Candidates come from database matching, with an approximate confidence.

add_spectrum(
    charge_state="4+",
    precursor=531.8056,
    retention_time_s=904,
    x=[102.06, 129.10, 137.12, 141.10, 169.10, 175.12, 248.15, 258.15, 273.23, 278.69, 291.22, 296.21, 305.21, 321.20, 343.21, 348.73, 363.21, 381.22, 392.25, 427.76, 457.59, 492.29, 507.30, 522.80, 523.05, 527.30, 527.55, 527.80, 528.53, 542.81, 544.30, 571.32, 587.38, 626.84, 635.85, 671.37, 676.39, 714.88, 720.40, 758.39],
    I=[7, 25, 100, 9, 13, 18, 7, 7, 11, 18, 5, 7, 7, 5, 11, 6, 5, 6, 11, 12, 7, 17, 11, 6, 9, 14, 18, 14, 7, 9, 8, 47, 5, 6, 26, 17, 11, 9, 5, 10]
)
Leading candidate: PKRKVSSAEGAAKEEPKRR, high, 99%
Modifications: none
Monoisotopic mass: 2123.1923 Da
Precursor mass error: +0.5 ppm
Order not fixed by the main ion series: K2-V5, A12-E14, P16-R18
Peak assignments: y(1) at 175.12 | y(4)^2 at 278.69 | y(5)^2 at 343.21 | y(8)^2 at 507.30 | y(9)^2 at 542.81 | y(10)^2 at 571.32 | y(10)^3 at 381.22 | y(11)^2 at 635.85 | y(12)^2 at 671.37 | y(13)^2 at 714.88 | y(14)^2 at 758.39 | y(18)^3 at 676.39 | b(5)^2 at 305.21 | b(6)^2 at 348.73 | b(7)^2 at 392.25 | b(8)^2 at 427.76 | b(9)^2 at 492.29 | b(14)^2 at 720.40 | y(11)-H2O^2 at 626.84 | b(5)-H2O^2 at 296.21 | precursor-H2O^4 at 527.30 | precursor-NH3^4 at 527.55 | internal KE at 258.15 | Imm-E at 102.06 | precursor-NH3^4 M+1 at 527.80

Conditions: The material is from Homo sapiens. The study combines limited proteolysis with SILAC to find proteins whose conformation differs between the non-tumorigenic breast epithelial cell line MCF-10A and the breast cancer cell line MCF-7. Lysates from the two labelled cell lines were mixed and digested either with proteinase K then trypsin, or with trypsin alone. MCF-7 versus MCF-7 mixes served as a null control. Conditions of this sample: strain: MCF-7; material: cell lysate; method: SILAC, Q Exactive; silac pair: MCF-7 vs MCF-7 control. Cleavage enzyme: trypsin. The fragmentation method was HCD.